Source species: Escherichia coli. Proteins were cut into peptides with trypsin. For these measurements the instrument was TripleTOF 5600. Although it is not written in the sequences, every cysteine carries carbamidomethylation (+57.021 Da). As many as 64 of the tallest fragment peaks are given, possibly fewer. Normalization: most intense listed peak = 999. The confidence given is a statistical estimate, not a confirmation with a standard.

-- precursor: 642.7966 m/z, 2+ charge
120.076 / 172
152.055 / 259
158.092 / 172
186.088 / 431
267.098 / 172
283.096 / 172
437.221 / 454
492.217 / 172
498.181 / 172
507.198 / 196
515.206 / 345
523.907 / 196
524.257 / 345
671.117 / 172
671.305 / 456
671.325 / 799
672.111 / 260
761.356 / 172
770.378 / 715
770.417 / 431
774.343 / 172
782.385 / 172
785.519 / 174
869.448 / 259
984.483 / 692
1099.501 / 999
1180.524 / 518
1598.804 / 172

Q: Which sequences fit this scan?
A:
#1 NADDVVFSFDR: high, 99%

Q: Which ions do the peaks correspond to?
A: 437.221 is y_3, 671.305 is y_5, 770.378 is y_6, 869.448 is y_7, 984.483 is y_8, 1099.501 is y_9, 186.088 is b_2, 515.206 is b_5, 761.356 is b_7, 498.181 is b_5-NH3, 158.092 is a_2

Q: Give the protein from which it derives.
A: Dipeptide-binding protein (dppA, P23847), residues 114 to 124.